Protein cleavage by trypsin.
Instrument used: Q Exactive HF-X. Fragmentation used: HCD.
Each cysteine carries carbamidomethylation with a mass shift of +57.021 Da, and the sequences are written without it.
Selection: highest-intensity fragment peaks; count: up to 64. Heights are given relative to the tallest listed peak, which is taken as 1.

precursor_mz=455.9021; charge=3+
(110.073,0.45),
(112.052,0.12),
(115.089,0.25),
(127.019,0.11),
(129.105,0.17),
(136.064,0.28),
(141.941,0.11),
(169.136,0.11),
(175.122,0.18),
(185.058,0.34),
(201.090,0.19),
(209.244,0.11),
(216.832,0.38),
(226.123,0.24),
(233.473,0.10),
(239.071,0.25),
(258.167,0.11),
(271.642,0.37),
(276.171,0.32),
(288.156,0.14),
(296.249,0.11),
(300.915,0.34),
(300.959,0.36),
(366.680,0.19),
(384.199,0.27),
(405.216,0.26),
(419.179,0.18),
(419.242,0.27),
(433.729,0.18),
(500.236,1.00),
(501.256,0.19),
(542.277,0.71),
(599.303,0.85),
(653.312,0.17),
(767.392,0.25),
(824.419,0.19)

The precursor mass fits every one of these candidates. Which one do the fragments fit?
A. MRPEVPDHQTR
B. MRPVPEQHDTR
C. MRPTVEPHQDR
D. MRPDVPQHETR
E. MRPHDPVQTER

Best fit: D

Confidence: very strong
Fragment assignments:
m/z 110.073: H immonium
m/z 175.122: y1
m/z 226.123: PQ internal
m/z 271.642: y4²⁺
m/z 276.171: y2
m/z 288.156: b2
m/z 384.199: y6²⁺
m/z 405.216: y3
m/z 433.729: y7²⁺
m/z 500.236: b4
m/z 542.277: y4
m/z 599.303: b5
m/z 653.312: y5-NH3
m/z 767.392: y6
m/z 824.419: b7